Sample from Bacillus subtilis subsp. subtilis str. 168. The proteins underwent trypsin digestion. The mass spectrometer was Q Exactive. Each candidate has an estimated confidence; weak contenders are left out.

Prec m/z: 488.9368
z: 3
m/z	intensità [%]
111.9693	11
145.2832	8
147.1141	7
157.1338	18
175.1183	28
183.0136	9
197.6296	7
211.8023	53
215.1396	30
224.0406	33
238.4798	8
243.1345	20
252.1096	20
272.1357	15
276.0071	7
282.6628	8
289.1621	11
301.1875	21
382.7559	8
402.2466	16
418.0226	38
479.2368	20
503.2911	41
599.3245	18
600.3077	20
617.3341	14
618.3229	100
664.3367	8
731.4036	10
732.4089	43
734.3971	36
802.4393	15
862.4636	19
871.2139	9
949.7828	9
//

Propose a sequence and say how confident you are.
* INHNIAALN[+0.9840]TLNR [95%]

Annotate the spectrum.
m/z 175.1183: y1
m/z 289.1621: y2
m/z 402.2466: y3
m/z 503.2911: y4
m/z 618.3229: y5
m/z 731.4036: y6
m/z 802.4393: y7
m/z 479.2368: b4
m/z 734.3971: b7
m/z 272.1357: y2-NH3
m/z 600.3077: y5-H2O
m/z 215.1396: int TL
m/z 252.1096: int NH

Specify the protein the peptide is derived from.
Flagellin (hag, P02968), residues 3 to 15.

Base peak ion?
The peak at m/z 618.3229 is y5: the last 5 residues (NTLNR), charge 1+.

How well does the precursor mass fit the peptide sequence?
Compared with the calculated m/z (488.9354), the error amounts to +2.8 ppm.